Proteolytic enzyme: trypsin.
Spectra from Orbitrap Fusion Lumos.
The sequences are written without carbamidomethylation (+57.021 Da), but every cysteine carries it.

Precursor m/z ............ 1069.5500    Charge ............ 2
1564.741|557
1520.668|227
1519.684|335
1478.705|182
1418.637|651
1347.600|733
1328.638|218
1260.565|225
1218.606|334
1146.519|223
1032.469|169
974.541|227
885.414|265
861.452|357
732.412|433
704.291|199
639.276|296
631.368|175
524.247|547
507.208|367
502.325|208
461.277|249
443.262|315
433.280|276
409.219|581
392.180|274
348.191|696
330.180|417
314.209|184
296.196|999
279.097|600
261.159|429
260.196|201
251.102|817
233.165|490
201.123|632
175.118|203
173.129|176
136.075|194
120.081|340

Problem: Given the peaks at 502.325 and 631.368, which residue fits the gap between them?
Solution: That is a gap of 129.043, so it matches glutamate (E) (residue mass 129.043).

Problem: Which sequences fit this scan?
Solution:
- ISIFLSMQDEIETEEIIK | 99%

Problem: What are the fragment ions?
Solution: {"120.081": "imm(F)", "173.129": "a2", "201.123": "b2", "260.196": "y2", "296.196": "b3-H2O", "314.209": "b3", "330.180": "internal SIF-H2O", "348.191": "internal SIF", "433.280": "a4", "443.262": "b4-H2O", "461.277": "b4", "502.325": "y4", "631.368": "y5", "732.412": "y6", "861.452": "y7", "974.541": "y8", "1218.606": "y10", "1328.638": "y11-H2O", "1564.741": "y13"}